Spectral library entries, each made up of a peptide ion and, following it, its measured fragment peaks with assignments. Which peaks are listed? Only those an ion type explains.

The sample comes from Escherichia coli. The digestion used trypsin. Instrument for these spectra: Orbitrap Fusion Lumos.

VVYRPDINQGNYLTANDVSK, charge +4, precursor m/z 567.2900
[129.1023,26%] y1-H2O
[130.0862,8%] y1-NH3
[136.0757,58%] imm Y
[147.1129,16%] y1
[171.1492,100%] a2
[185.0920,10%] int(PD-CO)
[199.1441,32%] b2
[213.0870,10%] int(PD)
[230.0771,12%] int(ND)
[234.1448,20%] y2
[320.1709,12%] int(YR)
[333.2128,13%] y3
[415.2251,13%] y8-H2O^2
[496.7556,27%] y9-H2O^2
[532.2514,29%] int(YRPD)
[562.2831,14%] y5
[633.3196,11%] y6
[716.3599,7%] y7-H2O
[730.3887,37%] b6
[734.3682,18%] y7
[829.4421,74%] y8-H2O
[843.4724,12%] b7
[944.4614,9%] y17-NH3^2
[957.5188,11%] b8
[992.5056,36%] y9-H2O
[1106.5482,11%] y10-H2O
[1163.5701,17%] y11-H2O
Probability correct: 99%

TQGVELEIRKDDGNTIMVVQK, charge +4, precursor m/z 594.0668
[129.1023,33%] y1-H2O
[147.1125,12%] y1
[212.1031,6%] b2-H2O
[230.1134,59%] b2
[257.1606,10%] y2-H2O
[258.1445,37%] y2-NH3
[275.1712,28%] y2
[286.1395,13%] int(GVE)
[287.1345,18%] b3
[374.2395,32%] y3
[473.3082,32%] y4
[604.3485,100%] y5
[663.3543,12%] y17^3
[715.3832,33%] y19^3
[715.7180,71%] y19^3+i
[717.4338,17%] y6
[752.3983,17%] y13^2
[873.4648,8%] y15^2
[873.9698,11%] y15^2+i
[930.0065,18%] y16^2
[994.5306,25%] y17^2
Probability correct: 99%